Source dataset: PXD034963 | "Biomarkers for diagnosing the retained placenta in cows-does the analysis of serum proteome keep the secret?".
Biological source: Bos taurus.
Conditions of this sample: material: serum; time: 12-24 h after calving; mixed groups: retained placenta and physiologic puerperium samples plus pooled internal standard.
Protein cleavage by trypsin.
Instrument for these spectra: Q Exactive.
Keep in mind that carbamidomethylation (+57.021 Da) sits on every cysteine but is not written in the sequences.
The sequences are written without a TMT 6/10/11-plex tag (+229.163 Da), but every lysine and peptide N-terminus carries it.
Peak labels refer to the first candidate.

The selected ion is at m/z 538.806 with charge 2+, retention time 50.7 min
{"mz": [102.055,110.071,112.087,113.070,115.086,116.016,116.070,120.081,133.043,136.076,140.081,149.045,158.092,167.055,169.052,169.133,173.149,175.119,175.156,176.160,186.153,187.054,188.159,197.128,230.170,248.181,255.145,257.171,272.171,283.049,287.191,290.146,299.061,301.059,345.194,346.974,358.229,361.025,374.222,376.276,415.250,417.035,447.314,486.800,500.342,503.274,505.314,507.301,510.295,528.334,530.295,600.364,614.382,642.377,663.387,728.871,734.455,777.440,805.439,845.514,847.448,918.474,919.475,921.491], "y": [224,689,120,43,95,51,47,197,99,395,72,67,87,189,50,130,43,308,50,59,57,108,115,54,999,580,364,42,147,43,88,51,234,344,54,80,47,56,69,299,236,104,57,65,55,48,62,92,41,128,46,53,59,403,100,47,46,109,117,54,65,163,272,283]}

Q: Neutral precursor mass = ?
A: Applying (m/z − 1.00728) × 2 yields 1075.597 Da.

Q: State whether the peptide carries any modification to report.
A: No, nothing to report.

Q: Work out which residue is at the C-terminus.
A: The residue is arginine (R).

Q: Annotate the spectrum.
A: 175.12 -> y1 | 272.17 -> y2 | 287.19 -> b1 | 415.25 -> b2 | 528.33 -> b3 | 642.38 -> b4 | 805.44 -> b5 | 158.09 -> y1-NH3 | 255.15 -> y2-NH3 | 500.34 -> a3 | 614.38 -> a4 | 777.44 -> a5 | 530.30 -> prec-NH3^2 | 112.09 -> Imm-R-NH3 | 136.08 -> Imm-Y | 230.17 -> intact tag

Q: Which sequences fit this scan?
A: GQLNYPR
Probability correct: 0.99
Other contenders: none found

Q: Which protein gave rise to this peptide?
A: Coagulation factor XIII B chain (F13B, Q2TBQ1), residues 639 to 645.

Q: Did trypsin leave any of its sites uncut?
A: Zero missed sites.